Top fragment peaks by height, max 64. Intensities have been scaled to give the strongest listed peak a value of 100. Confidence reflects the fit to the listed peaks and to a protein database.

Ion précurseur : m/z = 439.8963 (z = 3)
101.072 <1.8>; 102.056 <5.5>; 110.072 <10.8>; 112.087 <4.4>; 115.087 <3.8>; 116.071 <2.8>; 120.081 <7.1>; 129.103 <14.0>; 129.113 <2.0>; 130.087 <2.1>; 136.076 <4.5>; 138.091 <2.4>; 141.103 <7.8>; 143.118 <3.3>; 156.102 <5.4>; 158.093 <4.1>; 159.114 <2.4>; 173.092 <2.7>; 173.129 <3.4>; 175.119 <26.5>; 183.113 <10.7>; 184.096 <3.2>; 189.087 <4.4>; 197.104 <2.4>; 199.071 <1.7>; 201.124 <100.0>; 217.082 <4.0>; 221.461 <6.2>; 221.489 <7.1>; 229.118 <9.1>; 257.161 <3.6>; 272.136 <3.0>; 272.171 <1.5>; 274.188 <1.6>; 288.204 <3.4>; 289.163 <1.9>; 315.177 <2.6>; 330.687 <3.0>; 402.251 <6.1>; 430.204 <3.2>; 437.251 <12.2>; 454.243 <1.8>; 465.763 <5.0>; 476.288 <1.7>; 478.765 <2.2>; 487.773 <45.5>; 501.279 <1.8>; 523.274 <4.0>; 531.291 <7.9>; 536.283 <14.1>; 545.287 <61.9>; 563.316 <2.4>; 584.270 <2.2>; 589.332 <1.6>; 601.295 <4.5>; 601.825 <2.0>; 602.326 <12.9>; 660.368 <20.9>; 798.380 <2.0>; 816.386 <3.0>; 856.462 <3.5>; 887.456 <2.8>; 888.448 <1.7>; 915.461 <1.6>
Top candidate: DLDTGRPSTTVR [0.99]
Mods: none; Molecular formula: C53H92N18O21; Calculated mass: 1316.6684 Da; Matched intensity: 65%; Backbone bonds with an ion: 9 of 11; Protein match: Desmoglein-1 (DSG1, Q02413); Cleavage: one end was not made by the enzyme; Stretches of unproven order: G5-R6
Peak identities: 112.09 = imm. R-17, 129.11 = imm. R, 158.09 = y1-17, 175.12 = y1, 189.09 = int(ST), 199.07 = int(DT-18), 201.12 = a2, 217.08 = int(DT), 229.12 = b2, 257.16 = y2-17, 274.19 = y2, 315.18 = int(TGR), 330.69 = y6^2, 430.20 = int(DTGR), 437.25 = y8^2, 476.29 = y4, 478.77 = y9-18^2, 487.77 = y9^2, 536.28 = y10-18^2, 545.29 = y10^2, 563.32 = y5, 601.83 = y11^2, 660.37 = y6, 856.46 = y8-17

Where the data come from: Material from Toxoplasma gondii RH was analysed. The sample: strain: RH TIR1; material: tachyzoites grown in human foreskin fibroblasts; genotype: VMP1 auxin-inducible degron, HA-tagged; treatment: no auxin (IAA); time: 48 h post-infection; extract: anti-HA immunoprecipitate. The proteins underwent trypsin digestion. Precursors were fragmented using HCD; instrument: Q Exactive HF.